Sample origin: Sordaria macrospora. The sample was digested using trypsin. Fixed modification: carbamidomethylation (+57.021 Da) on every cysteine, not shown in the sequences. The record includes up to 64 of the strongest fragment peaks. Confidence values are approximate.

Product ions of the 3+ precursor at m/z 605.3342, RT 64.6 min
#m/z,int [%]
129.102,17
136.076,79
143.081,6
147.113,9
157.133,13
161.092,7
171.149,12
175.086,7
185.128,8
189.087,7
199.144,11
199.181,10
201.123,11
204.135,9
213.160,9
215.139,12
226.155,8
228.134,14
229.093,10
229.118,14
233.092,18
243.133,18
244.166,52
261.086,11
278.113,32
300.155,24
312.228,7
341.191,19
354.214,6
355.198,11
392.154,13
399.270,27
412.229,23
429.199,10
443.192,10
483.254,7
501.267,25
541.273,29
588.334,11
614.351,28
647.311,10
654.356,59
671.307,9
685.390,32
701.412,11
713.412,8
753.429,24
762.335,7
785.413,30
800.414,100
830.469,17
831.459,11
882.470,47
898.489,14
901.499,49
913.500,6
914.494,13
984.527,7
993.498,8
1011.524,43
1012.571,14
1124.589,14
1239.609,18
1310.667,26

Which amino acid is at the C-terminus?
It is lysine (K).

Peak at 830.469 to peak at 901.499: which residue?
The match is alanine (A): gap 71.030, residue mass 71.037.

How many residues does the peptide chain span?
Its length is 17 residues.

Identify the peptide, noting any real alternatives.
STGKTLLEAIDAIEQPK
Est. probability: 0.99

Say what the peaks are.
800.41 → y7
244.17 → y2
901.50 → b9
685.39 → y6
614.35 → y5
501.27 → y4
300.16 → int AID
129.10 → y1-18
830.47 → b8
588.33 → b6
355.20 → y3-17
429.20 → int EAID
147.11 → y1
226.16 → y2-18
483.25 → y4-18
984.53 → y9
189.09 → b2
161.09 → a2
354.21 → y3-18
913.50 → y8
Further peaks fit a co-eluting peptide: YNNIADLEEVLEAHGK [z=3] - y2 204.14, b2 278.11, y3 341.19, b3 392.15, y4 412.23, y5 541.27, y6 654.36, y7 753.43, y8 882.47, y10 1124.59, y12 1310.67